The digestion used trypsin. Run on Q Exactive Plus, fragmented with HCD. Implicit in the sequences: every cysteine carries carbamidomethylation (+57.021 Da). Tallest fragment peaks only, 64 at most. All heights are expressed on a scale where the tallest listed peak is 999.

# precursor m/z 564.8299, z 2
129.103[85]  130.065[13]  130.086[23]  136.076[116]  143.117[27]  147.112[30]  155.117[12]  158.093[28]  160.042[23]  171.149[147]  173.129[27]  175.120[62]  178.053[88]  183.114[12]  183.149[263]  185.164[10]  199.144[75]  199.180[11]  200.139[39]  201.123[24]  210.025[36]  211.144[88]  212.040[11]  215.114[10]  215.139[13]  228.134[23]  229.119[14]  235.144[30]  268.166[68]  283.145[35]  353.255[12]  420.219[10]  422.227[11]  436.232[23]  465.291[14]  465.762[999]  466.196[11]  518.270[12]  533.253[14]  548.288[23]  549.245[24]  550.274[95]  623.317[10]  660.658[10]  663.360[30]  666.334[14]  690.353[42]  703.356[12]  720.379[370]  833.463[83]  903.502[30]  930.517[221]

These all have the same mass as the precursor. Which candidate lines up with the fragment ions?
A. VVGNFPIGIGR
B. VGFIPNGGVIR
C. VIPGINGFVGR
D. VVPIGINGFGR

D, VVPIGINGFGR.

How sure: 99%
Marked peaks: 158.093 (y1-NH3), 171.149 (a2), 175.120 (y1), 183.149 (int. PI-CO), 199.144 (b2), 200.139 (int. IN-CO), 211.144 (int. PI), 215.114 (y2-NH3), 228.134 (int. IN), 268.166 (int. PIG), 436.232 (y4), 465.762 (y9^2), 533.253 (y5-NH3), 550.274 (y5), 663.360 (y6), 703.356 (y7-NH3), 720.379 (y7), 833.463 (y8), 930.517 (y9)